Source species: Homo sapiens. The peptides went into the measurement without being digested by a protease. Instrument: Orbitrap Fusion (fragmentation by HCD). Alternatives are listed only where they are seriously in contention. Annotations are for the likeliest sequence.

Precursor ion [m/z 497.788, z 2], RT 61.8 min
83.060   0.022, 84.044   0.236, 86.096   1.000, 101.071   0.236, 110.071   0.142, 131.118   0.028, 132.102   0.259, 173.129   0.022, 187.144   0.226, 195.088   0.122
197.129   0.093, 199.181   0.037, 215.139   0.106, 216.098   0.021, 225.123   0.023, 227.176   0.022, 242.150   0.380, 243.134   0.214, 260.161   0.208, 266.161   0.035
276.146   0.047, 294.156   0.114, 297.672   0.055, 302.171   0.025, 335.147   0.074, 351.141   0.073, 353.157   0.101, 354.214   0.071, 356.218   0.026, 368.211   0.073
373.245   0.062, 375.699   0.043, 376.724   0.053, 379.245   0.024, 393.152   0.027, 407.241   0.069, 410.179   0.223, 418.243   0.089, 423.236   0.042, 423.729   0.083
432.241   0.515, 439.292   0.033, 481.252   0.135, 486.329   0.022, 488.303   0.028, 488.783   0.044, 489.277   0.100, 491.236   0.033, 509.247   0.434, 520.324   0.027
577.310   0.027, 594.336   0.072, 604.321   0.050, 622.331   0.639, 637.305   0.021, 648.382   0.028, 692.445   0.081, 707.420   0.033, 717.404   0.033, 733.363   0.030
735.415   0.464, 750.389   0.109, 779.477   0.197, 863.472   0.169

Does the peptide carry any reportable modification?
No.

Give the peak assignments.
y1 132.102
y2 260.161
y3 373.245
y4 486.329
y7 779.477
b2 216.098
b3 353.157
b4 410.179
b5 509.247
b6 622.331
b7 735.415
b7(2+) 368.211
b8 863.472
b8(2+) 432.241
y2-18 242.150
y2-17 243.134
y3-17 356.218
b3-18 335.147
b4-17 393.152
b5-18 491.236
b6-18 604.321
b7-18 717.404
b8-18(2+) 423.236
b8-17(2+) 423.729
a5 481.252
a6 594.336
a7 707.420
precursor-18(2+) 488.783
precursor-17(2+) 489.277
internal-HG 195.088
internal-II-28 199.181
internal-II 227.176
internal-HGV 294.156
internal-HGVI 407.241
Imm-Q-17 84.044
Imm-L/I 86.096
Imm-Q 101.071
Imm-H 110.071

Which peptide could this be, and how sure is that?
SQHGVIIQL (99%)